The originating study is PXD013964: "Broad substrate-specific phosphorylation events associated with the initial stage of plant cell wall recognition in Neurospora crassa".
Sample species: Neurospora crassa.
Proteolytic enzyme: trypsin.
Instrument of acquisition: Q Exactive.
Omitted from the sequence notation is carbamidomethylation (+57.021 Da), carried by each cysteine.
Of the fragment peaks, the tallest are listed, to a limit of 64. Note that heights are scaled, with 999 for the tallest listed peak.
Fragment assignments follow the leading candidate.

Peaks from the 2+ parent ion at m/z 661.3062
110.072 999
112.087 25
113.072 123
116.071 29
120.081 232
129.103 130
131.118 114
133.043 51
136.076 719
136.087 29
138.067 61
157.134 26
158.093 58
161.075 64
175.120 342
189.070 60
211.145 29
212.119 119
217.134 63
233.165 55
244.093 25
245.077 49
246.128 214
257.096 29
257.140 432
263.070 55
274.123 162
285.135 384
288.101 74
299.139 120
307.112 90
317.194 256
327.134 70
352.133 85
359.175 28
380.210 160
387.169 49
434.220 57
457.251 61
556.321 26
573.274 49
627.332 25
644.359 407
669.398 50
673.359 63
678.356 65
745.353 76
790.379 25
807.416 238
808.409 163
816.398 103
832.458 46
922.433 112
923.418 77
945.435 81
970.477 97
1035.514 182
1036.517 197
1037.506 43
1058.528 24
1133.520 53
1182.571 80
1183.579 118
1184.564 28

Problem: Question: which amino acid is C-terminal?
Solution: The residue is arginine (R).

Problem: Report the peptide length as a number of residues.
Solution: It has 10 residues.

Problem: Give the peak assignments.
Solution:
175.120	y1 +R
434.220	y3 +MQ
644.359	y5 +PI
807.416	y6 +Y
970.477	y7 +Y
189.070	b2 +GM
352.133	b3 +Y
158.093	y1-NH3
627.332	y5-NH3
161.075	a2
112.087	immonium R-NH3
136.076	immonium Y

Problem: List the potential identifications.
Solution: GMYYYPIMQR (secure, 99%)